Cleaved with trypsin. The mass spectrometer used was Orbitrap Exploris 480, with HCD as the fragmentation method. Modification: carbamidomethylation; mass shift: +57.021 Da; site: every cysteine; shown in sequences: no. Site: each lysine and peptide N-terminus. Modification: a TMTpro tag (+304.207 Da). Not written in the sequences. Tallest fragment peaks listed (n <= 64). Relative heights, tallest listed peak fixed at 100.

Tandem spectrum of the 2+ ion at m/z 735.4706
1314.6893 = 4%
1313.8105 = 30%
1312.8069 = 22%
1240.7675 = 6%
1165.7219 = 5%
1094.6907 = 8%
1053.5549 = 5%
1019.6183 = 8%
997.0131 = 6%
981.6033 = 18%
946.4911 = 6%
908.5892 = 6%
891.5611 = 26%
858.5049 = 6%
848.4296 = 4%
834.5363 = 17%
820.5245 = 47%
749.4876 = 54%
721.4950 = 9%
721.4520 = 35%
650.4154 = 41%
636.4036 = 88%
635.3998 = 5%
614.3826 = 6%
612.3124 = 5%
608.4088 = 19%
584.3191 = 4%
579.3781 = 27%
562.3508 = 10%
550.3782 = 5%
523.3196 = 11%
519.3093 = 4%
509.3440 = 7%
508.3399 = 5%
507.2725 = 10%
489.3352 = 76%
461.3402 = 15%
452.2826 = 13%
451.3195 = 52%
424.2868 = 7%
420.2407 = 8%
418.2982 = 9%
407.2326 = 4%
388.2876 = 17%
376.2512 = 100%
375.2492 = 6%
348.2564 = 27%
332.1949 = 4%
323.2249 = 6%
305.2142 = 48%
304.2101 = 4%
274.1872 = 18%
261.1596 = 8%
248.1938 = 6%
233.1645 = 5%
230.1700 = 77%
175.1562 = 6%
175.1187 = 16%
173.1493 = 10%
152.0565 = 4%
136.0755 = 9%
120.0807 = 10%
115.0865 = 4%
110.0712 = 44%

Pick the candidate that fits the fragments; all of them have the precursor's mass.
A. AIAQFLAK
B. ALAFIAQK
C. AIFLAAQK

Candidate C: AIFLAAQK. Matched b and y ions: 6 for A, 10 for B and 14 for C.

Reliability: very strong
Fragment matches:
376.2512: b1
636.4036: b3
489.3352: b2
749.4876: b4
451.3195: y1
305.2142: tag ion
820.5245: b5
650.4154: y3
721.4520: y4
348.2564: a1
579.3781: y2
891.5611: b6
608.4088: a3
981.6033: y6
834.5363: y5
461.3402: a2
120.0807: imm. F
562.3508: y2-NH3
721.4950: a4
1019.6183: b7
261.1596: internal IF
1094.6907: y7
233.1645: internal IF-CO
332.1949: internal FLA